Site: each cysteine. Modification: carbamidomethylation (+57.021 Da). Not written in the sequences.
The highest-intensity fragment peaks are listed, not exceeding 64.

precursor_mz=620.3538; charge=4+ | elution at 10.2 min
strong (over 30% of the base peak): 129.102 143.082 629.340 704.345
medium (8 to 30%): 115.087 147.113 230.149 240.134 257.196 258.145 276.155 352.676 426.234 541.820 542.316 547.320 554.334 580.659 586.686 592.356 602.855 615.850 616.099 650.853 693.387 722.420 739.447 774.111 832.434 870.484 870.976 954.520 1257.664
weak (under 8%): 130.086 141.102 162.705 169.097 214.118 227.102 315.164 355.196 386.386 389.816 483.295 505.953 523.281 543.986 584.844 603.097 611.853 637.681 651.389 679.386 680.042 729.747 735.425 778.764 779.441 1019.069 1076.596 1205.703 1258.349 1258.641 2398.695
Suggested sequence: AAATKKPAPEKKPAEKKPTTEEK (0.99)
PTMs: none
Chemical formula: C109H188N30O35
Calculated monoisotopic mass: 2477.3853 Da
Precursor error: +0.3 ppm
Intensity explained: 77%
Backbone bonds with an ion: 12 of 22
Protein: Large ribosomal subunit protein uL4 (RPL4, P36578)
Species: Homo sapiens
Peak assignments: 147.113 -> y1, 276.155 -> y2, 704.345 -> y6, 352.676 -> y6^2+, 832.434 -> y7, 1257.664 -> y11, 629.340 -> y11^2+, 693.387 -> y12^2+, 870.484 -> y15^2+, 580.659 -> y15^3+, 954.520 -> y17^2+, 679.386 -> y18^3+, 779.441 -> y21^3+, 143.082 -> b2, 214.118 -> b3, 315.164 -> b4, 739.447 -> b8, 547.320 -> b11^2+, 592.356 -> b17^3+, 129.102 -> y1-H2O, 130.086 -> y1-NH3, 258.145 -> y2-H2O, 426.234 -> b5-NH3, 554.334 -> b6-NH3, 651.389 -> b7-NH3, 722.420 -> b8-NH3, 1076.596 -> b11-NH3, 602.855 -> b12-NH3^2+, 115.087 -> a2, 615.850 -> precursor-H2O^4+, 616.099 -> precursor-NH3^4+, 141.102 -> internal-PA-CO, 169.097 -> internal-PA, 227.102 -> internal-PE, 230.149 -> internal-TK, 257.196 -> internal-KK, 355.196 -> internal-PEK, 483.295 -> internal-PEKK

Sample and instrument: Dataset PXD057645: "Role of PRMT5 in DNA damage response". Sampled organism(s): Homo sapiens. Experimental condition: treatment: untreated. Peptides were produced with trypsin as the protease. The instrument in this experiment was Orbitrap Exploris 240; ions were fragmented by HCD.